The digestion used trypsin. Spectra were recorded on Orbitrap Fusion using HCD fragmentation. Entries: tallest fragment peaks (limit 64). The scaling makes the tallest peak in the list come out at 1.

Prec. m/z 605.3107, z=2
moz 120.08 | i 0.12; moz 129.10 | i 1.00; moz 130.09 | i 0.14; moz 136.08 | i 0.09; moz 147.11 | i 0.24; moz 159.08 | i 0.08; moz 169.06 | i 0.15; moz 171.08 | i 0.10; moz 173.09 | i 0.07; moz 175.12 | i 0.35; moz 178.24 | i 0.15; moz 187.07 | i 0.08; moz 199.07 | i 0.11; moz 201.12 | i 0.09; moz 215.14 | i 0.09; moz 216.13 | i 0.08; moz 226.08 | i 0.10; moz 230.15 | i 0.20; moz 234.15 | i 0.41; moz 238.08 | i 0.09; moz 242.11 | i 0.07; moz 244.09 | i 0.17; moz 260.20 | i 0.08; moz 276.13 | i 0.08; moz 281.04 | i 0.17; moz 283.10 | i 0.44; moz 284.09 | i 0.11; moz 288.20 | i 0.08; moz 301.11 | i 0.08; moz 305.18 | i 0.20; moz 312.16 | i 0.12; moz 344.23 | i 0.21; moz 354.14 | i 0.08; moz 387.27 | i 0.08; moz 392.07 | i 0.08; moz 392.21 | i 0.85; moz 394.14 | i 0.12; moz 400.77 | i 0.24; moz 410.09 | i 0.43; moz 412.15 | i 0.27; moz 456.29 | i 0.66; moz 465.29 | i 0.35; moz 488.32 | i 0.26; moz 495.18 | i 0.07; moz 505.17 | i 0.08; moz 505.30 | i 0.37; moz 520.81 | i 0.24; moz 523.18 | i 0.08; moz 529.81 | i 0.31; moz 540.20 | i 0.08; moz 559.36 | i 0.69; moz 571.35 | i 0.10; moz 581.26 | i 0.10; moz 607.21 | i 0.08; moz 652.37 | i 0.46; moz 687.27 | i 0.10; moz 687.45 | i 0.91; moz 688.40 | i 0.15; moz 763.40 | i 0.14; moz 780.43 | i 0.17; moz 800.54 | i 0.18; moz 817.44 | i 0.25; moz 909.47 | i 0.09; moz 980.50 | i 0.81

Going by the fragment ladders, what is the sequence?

Precursor m/z = 605.3107, charge = 2+, neutral mass = 1208.607 Da.

y series, read from the C-terminus, beginning at water plus a proton (19.018):
y1 175.12: +156.10 = R
y2 288.20: +113.08 = L/I
y3 387.27: +99.07 = V
y4 488.32: +101.05 = T
y5 559.36: +71.04 = A
y6 687.45: +128.09 = K
y7 800.54: +113.09 = L/I
What remains between the final y ion and the whole peptide (MH+)? 409.07 = a gap, not read here

b series, read from the N-terminus, starting from a proton (1.007):
b? 281.04: +280.03 = a gap, not read here
b? 410.09: +129.05 = E

Together the steps give <gap 280.03>ELKATVLR, with each open stretch written as its mass. Each L may be isoleucine.

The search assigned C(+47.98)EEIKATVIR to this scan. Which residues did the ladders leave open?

The gap of 280.03 is C(+47.98)E, calculated 280.037.
Total: 1208.607 Da calculated, 1208.607 Da from the precursor.

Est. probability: 0.90
Annotated peaks:
y1 175.12
y2 288.20
y3 387.27
y4 488.32
y5 559.36
y6 687.45
y6^2 344.23
y7 800.54
y7^2 400.77
y8^2 465.29
y9^2 529.81
b2 281.04
b3 410.09
y8-H2O^2 456.29
y9-H2O^2 520.81
b3-H2O 392.07